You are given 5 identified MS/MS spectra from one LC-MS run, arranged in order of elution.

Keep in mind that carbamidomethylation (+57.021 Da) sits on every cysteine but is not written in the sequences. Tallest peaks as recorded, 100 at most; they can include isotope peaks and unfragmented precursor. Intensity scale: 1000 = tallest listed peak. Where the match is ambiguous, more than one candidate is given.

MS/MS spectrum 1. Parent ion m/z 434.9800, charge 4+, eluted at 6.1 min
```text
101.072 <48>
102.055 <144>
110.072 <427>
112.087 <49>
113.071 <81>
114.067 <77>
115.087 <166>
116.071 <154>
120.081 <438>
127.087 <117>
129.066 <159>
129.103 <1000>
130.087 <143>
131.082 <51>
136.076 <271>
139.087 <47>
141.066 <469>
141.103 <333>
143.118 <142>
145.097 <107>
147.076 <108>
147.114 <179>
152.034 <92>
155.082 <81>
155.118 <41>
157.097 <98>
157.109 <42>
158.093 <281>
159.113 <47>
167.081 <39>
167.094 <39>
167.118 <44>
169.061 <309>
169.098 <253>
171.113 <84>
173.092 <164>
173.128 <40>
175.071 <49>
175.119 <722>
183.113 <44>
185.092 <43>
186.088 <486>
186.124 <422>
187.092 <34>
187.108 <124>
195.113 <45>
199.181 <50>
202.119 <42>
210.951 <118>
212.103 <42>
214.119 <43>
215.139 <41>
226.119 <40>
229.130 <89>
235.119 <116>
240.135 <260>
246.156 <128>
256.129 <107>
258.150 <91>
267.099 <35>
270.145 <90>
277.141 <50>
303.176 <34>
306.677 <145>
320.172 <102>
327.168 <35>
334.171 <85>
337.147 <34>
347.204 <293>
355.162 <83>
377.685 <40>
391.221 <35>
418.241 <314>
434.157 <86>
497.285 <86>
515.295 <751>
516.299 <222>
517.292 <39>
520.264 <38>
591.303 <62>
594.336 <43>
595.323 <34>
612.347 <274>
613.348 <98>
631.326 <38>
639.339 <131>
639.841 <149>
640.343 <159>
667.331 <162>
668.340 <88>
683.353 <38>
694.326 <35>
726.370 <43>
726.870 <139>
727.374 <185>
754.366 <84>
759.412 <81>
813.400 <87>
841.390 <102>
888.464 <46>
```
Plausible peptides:
#1 ANVSSPHREFPPATAR | probable
Backbone bonds with an ion: 12 of 15
Taxon: Homo sapiens
Neutral mass: 1735.891 Da
Peaks accounted for:
* 175.12 = y(1)
* 246.16 = y(2)
* 347.20 = y(3)
* 418.24 = y(4)
* 515.30 = y(5)
* 258.15 = y(5) 2+
* 612.35 = y(6)
* 306.68 = y(6) 2+
* 759.41 = y(7)
* 888.46 = y(8)
* 639.84 = y(11) 2+
* 683.35 = y(12) 2+
* 726.87 = y(13) 2+
* 186.09 = b(2)
* 157.11 = y(1)-H2O
* 229.13 = y(2)-NH3
* 497.29 = y(5)-H2O
* 594.34 = y(6)-H2O
* 595.32 = y(6)-NH3
* 631.33 = y(11)-NH3 2+
* 169.06 = b(2)-NH3
* 355.16 = b(4)-NH3
* 158.09 = a(2)
* 141.10 = internal-PA-CO
* 145.10 = internal-AT-CO
* 147.08 = internal-SS-CO
* 155.08 = internal-AT-H2O
* 157.10 = internal-SP-CO
* 159.11 = internal-VS-CO
* 167.08 = internal-SP-H2O
* 167.12 = internal-PP-CO
* 169.10 = internal-PA
* 173.09 = internal-AT
* 175.07 = internal-SS
* 185.09 = internal-SP
* 186.12 = internal-NV-CO
* 187.11 = internal-VS
* 195.11 = internal-PP
* 214.12 = internal-NV
* 235.12 = internal-PH
* 270.15 = internal-PAT
* 391.22 = internal-PHR
* 520.26 = internal-PHRE
* 667.33 = internal-PHREF
* 102.06 = imm. E
* 110.07 = imm. H
* 112.09 = imm. R-NH3
* 120.08 = imm. F
* 187.09 = b(2) M+1
* 516.30 = y(5) M+1
* 613.35 = y(6) M+1
* 640.34 = y(11) 2+ M+1
* 668.34 = internal-PHREF M+1
* 727.37 = y(13) 2+ M+1

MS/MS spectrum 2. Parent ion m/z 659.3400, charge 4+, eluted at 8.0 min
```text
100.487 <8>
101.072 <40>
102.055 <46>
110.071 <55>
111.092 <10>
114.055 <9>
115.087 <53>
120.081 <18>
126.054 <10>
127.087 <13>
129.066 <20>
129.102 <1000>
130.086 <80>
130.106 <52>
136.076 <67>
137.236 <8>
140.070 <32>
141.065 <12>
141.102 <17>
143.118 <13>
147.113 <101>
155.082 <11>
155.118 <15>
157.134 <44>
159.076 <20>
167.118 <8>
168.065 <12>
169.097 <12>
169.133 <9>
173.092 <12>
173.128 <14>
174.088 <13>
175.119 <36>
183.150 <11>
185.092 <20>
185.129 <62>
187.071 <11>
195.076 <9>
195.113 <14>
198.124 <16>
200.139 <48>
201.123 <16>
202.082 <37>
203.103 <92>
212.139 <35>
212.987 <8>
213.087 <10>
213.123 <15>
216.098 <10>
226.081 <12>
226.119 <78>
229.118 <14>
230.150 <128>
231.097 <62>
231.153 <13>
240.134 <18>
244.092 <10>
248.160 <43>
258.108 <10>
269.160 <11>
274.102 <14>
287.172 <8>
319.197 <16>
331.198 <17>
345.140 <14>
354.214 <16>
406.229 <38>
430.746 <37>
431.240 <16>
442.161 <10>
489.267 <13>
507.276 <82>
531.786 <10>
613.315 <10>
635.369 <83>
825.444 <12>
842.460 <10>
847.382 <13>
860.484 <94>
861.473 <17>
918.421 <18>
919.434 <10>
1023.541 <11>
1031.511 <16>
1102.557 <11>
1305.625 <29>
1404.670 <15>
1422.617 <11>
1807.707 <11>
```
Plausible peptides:
#1 TKTENSGEALAKVEDSNPQKTSATK | probable
Backbone bonds with an ion: 14 of 24
Taxon: Homo sapiens
Neutral mass: 2633.331 Da
Peaks accounted for:
* 147.11 = y(1)
* 248.16 = y(2)
* 319.20 = y(3)
* 406.23 = y(4)
* 507.28 = y(5)
* 635.37 = y(6)
* 860.48 = y(8)
* 430.75 = y(8) 2+
* 1305.63 = y(12)
* 230.15 = b(2)
* 331.20 = b(3)
* 847.38 = b(8)
* 918.42 = b(9)
* 1031.51 = b(10)
* 1102.56 = b(11)
* 129.10 = y(1)-H2O
* 130.09 = y(1)-NH3
* 489.27 = y(5)-H2O
* 842.46 = y(8)-H2O
* 212.14 = b(2)-H2O
* 213.12 = b(2)-NH3
* 258.11 = internal-GEA
* 274.10 = internal-SGE
* 345.14 = internal-TEN
* 354.21 = internal-PQK
* 101.07 = imm. Q
* 102.06 = imm. E
* 130.11 = y(1)-H2O M+1
* 231.15 = b(2) M+1

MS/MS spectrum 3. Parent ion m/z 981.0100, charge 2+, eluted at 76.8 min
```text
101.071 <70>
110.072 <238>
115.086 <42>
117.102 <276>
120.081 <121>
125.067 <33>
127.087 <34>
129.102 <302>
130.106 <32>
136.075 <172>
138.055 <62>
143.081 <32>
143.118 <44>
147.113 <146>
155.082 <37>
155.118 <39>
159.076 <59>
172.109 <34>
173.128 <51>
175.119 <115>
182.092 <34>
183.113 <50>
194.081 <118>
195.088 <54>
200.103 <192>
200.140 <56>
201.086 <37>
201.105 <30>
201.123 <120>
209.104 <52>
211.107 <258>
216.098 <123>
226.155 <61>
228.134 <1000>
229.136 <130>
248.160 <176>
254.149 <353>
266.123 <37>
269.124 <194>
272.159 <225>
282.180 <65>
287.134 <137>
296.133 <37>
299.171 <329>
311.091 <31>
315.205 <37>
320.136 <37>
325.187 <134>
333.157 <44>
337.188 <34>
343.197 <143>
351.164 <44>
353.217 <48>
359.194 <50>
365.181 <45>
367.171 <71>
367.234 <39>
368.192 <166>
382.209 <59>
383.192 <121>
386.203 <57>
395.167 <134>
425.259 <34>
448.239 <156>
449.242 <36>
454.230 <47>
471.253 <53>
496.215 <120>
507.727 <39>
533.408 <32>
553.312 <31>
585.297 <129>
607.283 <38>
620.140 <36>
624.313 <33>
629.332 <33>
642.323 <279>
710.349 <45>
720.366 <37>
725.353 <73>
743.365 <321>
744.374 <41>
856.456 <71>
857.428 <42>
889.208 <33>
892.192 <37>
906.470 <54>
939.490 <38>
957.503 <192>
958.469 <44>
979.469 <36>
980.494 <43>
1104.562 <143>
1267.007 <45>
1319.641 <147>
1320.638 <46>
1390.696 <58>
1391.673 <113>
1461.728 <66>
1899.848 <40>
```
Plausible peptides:
#1 VQASLAANTFTITGHAETK selected as M+1 | probable
Backbone bonds with an ion: 14 of 18
Taxon: Homo sapiens
Neutral mass: 1960.005 Da (M+1 peak)
Peaks accounted for:
* 147.11 = y(1)
* 248.16 = y(2)
* 448.24 = y(4)
* 585.30 = y(5)
* 642.32 = y(6)
* 743.37 = y(7)
* 957.50 = y(9)
* 1390.70 = y(13)
* 1461.73 = y(14)
* 228.13 = b(2)
* 299.17 = b(3)
* 386.20 = b(4)
* 856.46 = b(9)
* 1104.56 = b(11)
* 129.10 = y(1)-H2O
* 359.19 = y(3)-H2O
* 624.31 = y(6)-H2O
* 725.35 = y(7)-H2O
* 939.49 = y(9)-H2O
* 211.11 = b(2)-NH3
* 368.19 = b(4)-H2O
* 200.14 = a(2)
* 115.09 = internal-AA-CO
* 143.08 = internal-AA
* 159.08 = internal-AS
* 172.11 = internal-QA-CO
* 173.13 = internal-SL-CO
* 183.11 = internal-SL-H2O
* 195.09 = internal-GH
* 200.10 = internal-QA
* 201.09 = internal-AE
* 201.12 = internal-SL
* 209.10 = internal-HA
* 216.10 = internal-NT
* 254.15 = internal-ASL-H2O
* 266.12 = internal-GHA
* 269.12 = internal-QAS-H2O
* 272.16 = internal-ASL
* 287.13 = internal-QAS
* 296.13 = internal-TGH
* 343.20 = internal-ASLA
* 367.17 = internal-TGHA
* 395.17 = internal-GHAE
* 101.07 = imm. Q
* 110.07 = imm. H
* 120.08 = imm. F
* 130.11 = y(1)-H2O M+1
* 201.11 = internal-QA M+1
* 229.14 = b(2) M+1
* 449.24 = y(4) M+1
* 744.37 = y(7) M+1

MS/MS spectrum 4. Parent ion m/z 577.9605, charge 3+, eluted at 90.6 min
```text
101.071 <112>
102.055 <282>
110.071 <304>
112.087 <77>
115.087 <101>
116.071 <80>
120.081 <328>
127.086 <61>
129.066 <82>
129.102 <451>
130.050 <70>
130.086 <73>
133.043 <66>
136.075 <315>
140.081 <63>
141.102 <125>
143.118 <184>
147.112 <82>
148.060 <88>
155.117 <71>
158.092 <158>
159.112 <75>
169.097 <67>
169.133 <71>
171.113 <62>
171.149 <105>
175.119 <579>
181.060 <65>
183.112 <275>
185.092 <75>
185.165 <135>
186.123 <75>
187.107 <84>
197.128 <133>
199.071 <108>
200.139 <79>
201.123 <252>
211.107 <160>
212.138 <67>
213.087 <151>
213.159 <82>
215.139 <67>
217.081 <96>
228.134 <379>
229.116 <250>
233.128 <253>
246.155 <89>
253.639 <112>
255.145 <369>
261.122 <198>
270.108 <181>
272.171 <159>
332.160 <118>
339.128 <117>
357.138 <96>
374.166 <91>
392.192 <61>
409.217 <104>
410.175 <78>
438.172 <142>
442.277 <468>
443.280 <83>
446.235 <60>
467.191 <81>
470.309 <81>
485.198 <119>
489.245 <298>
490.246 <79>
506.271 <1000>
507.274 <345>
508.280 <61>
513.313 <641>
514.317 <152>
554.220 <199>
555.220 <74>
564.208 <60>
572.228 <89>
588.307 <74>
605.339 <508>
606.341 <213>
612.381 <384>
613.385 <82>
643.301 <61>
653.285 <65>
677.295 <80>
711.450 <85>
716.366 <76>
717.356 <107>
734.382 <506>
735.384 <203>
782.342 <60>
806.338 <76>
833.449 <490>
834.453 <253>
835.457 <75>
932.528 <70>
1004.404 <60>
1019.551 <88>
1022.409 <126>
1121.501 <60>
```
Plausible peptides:
#1 INPDGSQSVVEVPYAR selected as M+1 | probable
Backbone bonds with an ion: 9 of 15
Taxon: Homo sapiens
Neutral mass: 1730.860 Da (M+1 peak)
Peaks accounted for:
* 175.12 = y(1)
* 246.16 = y(2)
* 409.22 = y(3)
* 506.27 = y(4)
* 253.64 = y(4) 2+
* 605.34 = y(5)
* 734.38 = y(6)
* 833.45 = y(7)
* 1019.55 = y(9)
* 228.13 = b(2)
* 158.09 = y(1)-NH3
* 392.19 = y(3)-NH3
* 489.25 = y(4)-NH3
* 588.31 = y(5)-NH3
* 716.37 = y(6)-H2O
* 717.36 = y(6)-NH3
* 211.11 = b(2)-NH3
* 200.14 = a(2)
* 270.11 = internal-PDG
* 332.16 = internal-PYA
* 357.14 = internal-PDGS
* 485.20 = internal-PDGSQ
* 572.23 = internal-PDGSQS
* 101.07 = imm. Q
* 102.06 = imm. E
* 112.09 = imm. R-NH3
* 136.08 = imm. Y
* 490.25 = y(4)-NH3 M+1
* 507.27 = y(4) M+1
* 508.28 = y(4) M+2
* 606.34 = y(5) M+1
* 735.38 = y(6) M+1
* 834.45 = y(7) M+1
* 835.46 = y(7) M+2

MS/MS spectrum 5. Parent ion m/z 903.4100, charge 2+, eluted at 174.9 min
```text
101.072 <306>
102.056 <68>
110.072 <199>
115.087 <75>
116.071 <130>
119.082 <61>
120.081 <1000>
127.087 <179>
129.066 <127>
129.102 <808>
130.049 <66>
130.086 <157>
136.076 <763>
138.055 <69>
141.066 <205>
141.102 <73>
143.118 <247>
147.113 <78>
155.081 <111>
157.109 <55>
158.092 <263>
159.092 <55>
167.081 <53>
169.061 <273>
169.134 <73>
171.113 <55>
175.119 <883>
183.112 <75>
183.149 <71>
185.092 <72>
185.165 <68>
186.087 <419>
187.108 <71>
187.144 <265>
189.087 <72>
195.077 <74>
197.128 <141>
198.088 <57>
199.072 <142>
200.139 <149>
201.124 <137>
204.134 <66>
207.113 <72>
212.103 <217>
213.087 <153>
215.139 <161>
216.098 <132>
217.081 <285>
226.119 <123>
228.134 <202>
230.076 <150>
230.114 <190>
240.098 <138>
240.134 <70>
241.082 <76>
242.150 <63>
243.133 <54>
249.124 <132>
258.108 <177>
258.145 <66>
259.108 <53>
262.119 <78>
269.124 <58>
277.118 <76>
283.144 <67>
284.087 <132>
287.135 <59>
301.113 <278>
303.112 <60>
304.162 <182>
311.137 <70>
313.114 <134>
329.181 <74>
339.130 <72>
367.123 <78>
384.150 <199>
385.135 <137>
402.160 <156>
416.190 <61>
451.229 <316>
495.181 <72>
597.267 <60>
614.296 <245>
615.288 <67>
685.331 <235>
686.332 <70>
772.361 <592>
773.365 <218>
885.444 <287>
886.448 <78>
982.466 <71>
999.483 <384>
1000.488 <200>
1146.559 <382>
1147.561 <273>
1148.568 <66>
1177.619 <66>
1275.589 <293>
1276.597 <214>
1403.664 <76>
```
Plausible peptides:
#1 ANDTQEFNLSAYFER selected as M+1 | probable
Backbone bonds with an ion: 13 of 14
Taxon: Homo sapiens
Neutral mass: 1804.805 Da (M+1 peak)
Peaks accounted for:
* 175.12 = y(1)
* 304.16 = y(2)
* 451.23 = y(3)
* 614.30 = y(4)
* 685.33 = y(5)
* 772.36 = y(6)
* 885.44 = y(7)
* 999.48 = y(8)
* 1146.56 = y(9)
* 1275.59 = y(10)
* 1403.66 = y(11)
* 186.09 = b(2)
* 301.11 = b(3)
* 402.16 = b(4)
* 157.11 = y(1)-H2O
* 287.14 = y(2)-NH3
* 597.27 = y(4)-NH3
* 982.47 = y(8)-NH3
* 169.06 = b(2)-NH3
* 284.09 = b(3)-NH3
* 384.15 = b(4)-H2O
* 385.14 = b(4)-NH3
* 158.09 = a(2)
* 183.11 = internal-LS-H2O
* 189.09 = internal-DT-CO
* 199.07 = internal-DT-H2O
* 200.14 = internal-NL-CO
* 201.12 = internal-LS
* 212.10 = internal-TQ-H2O
* 217.08 = internal-DT
* 228.13 = internal-NL
* 230.08 = internal-ND
* 230.11 = internal-TQ
* 240.10 = internal-QE-H2O
* 249.12 = internal-EF-CO
* 258.11 = internal-QE
* 259.11 = internal-EF-H2O
* 262.12 = internal-FN
* 277.12 = internal-EF
* 283.14 = internal-YF-CO
* 311.14 = internal-YF
* 101.07 = imm. Q
* 102.06 = imm. E
* 120.08 = imm. F
* 136.08 = imm. Y
* 686.33 = y(5) M+1
* 773.37 = y(6) M+1
* 886.45 = y(7) M+1
* 1000.49 = y(8) M+1
* 1147.56 = y(9) M+1
* 1148.57 = y(9) M+2
* 1276.60 = y(10) M+1

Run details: Taxon: Homo sapiens. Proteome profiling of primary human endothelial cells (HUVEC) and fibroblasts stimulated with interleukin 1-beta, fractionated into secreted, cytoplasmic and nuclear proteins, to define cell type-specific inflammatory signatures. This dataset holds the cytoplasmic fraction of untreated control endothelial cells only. Peptides were produced with trypsin as the protease. Method used for fragmentation: HCD.